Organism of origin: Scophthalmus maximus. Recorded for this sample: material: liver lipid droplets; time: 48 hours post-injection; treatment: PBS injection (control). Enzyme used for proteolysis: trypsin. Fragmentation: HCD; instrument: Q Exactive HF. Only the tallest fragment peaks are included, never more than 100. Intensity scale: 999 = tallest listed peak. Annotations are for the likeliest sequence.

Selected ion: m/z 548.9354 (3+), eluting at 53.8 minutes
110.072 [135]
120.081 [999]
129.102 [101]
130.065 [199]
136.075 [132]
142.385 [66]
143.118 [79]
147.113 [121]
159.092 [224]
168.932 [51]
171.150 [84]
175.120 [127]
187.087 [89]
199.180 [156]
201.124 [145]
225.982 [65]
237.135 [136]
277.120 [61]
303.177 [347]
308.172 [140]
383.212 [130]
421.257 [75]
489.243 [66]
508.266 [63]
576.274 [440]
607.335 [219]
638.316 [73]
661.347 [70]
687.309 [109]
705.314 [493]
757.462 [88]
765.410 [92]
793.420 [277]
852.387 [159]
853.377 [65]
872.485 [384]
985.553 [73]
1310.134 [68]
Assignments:
175.120	y1+ +R
303.177	y2+ +Q
489.243	y4+ +AD
576.274	y5+ +S
705.314	y6+ +E
852.387	y7+ +F
237.135	b2+ +VH
308.172	b3+ +A
421.257	b4+ +L
607.335	b5+ +W
793.420	b6+ +W
687.309	y6-H2O+
277.120	int FE
508.266	int HALW
110.072	imm(H)
120.081	imm(F)
159.092	imm(W)
Possible identities:
- VHALWWFESADQR: very high, 99%
PTMs: none | Theoretical neutral mass: 1643.7845 Da | Precursor error: -0.1 ppm | Matched intensity: 64% | Backbone bonds with an ion: 10 of 12 | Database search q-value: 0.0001 | Protein: Nipsnap homolog 3A (C. elegans) (nipsnap3a, A0A8D3E1L8) | Protein positions: 211-223 | Organism: Scophthalmus maximus | Neutral mass: 1643.784 Da | Residues the ladder does not order: V1-H2, A10-D11